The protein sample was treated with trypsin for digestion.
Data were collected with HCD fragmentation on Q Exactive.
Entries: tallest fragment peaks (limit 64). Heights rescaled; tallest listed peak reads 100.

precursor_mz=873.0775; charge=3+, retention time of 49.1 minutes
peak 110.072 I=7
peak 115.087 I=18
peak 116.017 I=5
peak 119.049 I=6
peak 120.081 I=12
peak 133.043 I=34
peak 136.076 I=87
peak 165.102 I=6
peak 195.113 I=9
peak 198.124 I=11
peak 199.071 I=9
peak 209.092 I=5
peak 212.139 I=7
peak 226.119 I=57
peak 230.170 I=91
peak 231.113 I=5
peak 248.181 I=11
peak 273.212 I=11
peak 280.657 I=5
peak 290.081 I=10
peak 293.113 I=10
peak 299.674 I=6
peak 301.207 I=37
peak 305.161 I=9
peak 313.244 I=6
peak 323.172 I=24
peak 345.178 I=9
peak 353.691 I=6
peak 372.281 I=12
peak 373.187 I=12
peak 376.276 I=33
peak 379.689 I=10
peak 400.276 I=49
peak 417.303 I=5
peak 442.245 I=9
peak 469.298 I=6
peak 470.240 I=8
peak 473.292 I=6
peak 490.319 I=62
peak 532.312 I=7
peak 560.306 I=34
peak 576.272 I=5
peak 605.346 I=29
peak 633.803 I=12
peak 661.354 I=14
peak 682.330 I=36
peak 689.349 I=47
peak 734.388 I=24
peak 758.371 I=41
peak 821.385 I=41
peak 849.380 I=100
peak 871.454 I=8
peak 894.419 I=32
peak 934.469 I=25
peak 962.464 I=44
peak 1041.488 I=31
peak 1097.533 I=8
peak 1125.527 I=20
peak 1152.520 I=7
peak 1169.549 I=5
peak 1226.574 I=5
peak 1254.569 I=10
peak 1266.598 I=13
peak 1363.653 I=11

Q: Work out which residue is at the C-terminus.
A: Lysine, K.

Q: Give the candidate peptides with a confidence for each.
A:
1) (+229.16)-AVC(+57.02)EC(+57.02)IYEPPQFC(+57.02)EDNK(+229.16) | 0.99

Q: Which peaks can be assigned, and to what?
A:
  376.276 y_1
  490.319 y_2
  605.346 y_3
  734.388 y_4
  894.419 y_5
  1041.488 y_6
  1169.549 y_7
  1266.598 y_8
  633.803 y_8++
  1363.653 y_9
  682.330 y_9++
  301.207 b_1
  400.276 b_2
  560.306 b_3
  689.349 b_4
  849.380 b_5
  962.464 b_6
  1125.527 b_7
  1254.569 b_8
  473.292 y_2-NH3
  1152.520 y_7-NH3
  576.272 y_7-H2O++
  273.212 a_1
  372.281 a_2
  532.312 a_3
  661.354 a_4
  821.385 a_5
  934.469 a_6
  1097.533 a_7
  1226.574 a_8
  195.113 internal PP
  198.124 internal PQ-CO
  226.119 internal PQ
  290.081 internal C(+57.02)E
  293.113 internal YE
  323.172 internal PPQ
  373.187 internal PQF
  470.240 internal PPQF
  120.081 imm(F)
  133.043 imm(C(cam))
  136.076 imm(Y)
  230.170 cleaved tag